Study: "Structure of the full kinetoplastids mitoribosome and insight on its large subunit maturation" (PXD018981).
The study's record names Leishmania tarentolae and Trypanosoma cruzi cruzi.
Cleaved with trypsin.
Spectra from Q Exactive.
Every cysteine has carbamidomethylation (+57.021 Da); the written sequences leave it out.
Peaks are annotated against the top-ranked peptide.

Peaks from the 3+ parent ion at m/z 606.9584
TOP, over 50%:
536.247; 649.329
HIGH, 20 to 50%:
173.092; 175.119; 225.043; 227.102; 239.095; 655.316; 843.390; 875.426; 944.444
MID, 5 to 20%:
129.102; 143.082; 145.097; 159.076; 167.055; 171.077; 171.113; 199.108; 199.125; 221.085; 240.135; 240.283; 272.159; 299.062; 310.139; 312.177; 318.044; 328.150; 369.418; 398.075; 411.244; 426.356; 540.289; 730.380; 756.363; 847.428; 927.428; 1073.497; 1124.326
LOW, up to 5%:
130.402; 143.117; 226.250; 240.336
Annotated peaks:
175.119  y1 +R
312.177  y2 +H
411.244  y3 +V
540.289  y4 +E
655.316  y5 +D
756.363  y6 +T
843.390  y7 +S
944.444  y8 +T
536.247  b4
649.329  b5 +I
875.426  b7 +PE
847.428  a7
199.108  internal PE-CO
227.102  internal PE
310.139  internal PET-H2O
328.150  internal PET
Interpretation: RYTDIPETSTDEVHR
ID confidence: almost certain, 99%
Competing matches: none in contention
Mods: none; Error: -0.6 ppm; Bond coverage: 10 of 14; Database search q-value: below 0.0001; Organism: Leishmania tarentolae